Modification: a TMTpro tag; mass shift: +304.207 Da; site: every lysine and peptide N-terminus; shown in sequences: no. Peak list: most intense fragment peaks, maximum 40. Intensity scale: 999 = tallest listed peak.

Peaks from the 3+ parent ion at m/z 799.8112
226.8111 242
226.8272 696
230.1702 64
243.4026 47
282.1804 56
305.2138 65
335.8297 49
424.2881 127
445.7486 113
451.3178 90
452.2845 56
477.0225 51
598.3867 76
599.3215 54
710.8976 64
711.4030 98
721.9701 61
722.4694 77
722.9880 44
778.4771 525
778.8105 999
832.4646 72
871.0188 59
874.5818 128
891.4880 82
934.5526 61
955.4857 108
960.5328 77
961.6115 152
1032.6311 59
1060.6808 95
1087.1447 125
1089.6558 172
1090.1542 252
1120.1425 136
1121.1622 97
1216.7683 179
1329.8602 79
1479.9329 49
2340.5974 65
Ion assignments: y5 874.5818, y6 961.6115, y7 1060.6808, y9 1216.7683, y10 1329.8602, y11^2 721.9701, b1 452.2845, b2 599.3215, b5 955.4857, b5-64 891.4880, a1 424.2881, p-64^3 778.4771, tag ion 305.2138, y11^2+i 722.4694, p-64^3+i 778.8105
Proposed sequence: FM(+15.99)LQDLLGVVSPGLKR (near certain)
Calculated monoisotopic mass: 2396.4111 Da
Mass error: +0.3 ppm
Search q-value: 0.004
Order not fixed by the main ion series: L3-D5, G8-V9, P12-R16

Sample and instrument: Cleaved with trypsin. Instrument: Orbitrap Fusion Lumos.